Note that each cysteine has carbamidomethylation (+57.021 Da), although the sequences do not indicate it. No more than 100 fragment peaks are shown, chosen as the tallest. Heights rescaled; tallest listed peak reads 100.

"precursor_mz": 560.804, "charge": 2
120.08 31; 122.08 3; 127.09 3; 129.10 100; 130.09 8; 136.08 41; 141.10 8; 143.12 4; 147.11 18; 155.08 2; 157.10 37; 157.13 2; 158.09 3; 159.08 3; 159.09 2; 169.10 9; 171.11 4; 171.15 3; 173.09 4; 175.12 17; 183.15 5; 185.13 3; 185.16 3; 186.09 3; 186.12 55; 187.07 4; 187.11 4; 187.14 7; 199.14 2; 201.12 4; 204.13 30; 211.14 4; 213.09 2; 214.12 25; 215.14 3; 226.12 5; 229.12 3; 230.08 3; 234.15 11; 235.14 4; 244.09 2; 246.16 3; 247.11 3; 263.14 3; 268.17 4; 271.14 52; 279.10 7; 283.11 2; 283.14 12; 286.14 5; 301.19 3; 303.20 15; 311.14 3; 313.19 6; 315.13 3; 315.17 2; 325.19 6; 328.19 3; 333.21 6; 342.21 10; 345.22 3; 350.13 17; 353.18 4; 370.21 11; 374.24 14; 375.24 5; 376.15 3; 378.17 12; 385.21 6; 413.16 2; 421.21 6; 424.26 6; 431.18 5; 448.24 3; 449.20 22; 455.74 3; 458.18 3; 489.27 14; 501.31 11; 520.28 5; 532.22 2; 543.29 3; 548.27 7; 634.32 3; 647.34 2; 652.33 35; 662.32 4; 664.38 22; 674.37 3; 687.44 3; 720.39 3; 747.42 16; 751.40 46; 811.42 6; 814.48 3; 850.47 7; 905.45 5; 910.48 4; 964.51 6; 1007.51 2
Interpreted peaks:
ion	m/z
a(2)	129.10
y(2)-18	186.12
b(3)	271.14
y(7)	751.40
imm. Y	136.08
b(2)	157.10
y(6)	652.33
y(2)	204.13
internal VN	214.12
internal VYDA	449.20
y(1)	147.11
internal YDA	350.13
y(3)	303.20
y(5)	489.27
y(4)	374.24
internal VYD	378.17
b(4)	370.21
a(4)	342.21
y(1)-17	130.09
internal YD	279.10
y(8)	850.47
y(9)	964.51
internal VNV	313.19
internal DAV	286.14
internal AV	171.11
internal VY-28	235.14
internal AV-28	143.12
y(2)-17	187.11
internal DA	187.07
b(4)-17	353.18
internal VV-28	171.15
internal VY	263.14
internal DA-28	159.08
y(6)-18	634.32
internal VV	199.14
Possible peptides:
- GVNVVYDAVGK, 99%
Elemental formula: C50H81N13O16
Calculated mass: 1119.5924 Da
Explained intensity: 65%
Backbone bonds with an ion: 9 of 10
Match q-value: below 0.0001
Source protein: Quinone oxidoreductase, NADPH-dependent (qor, Q1LRZ3)
Organism: Cupriavidus metallidurans

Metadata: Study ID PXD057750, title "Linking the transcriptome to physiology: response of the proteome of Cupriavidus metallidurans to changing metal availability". The sample material stems from Cupriavidus metallidurans CH34. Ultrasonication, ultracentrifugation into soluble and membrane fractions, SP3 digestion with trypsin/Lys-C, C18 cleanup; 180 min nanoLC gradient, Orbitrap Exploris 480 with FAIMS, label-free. Recorded for this sample: medium: Tris-buffered mineral salt medium with sodium gluconate. Cleavage enzyme: trypsin. Run on Orbitrap Exploris 480, fragmented with HCD.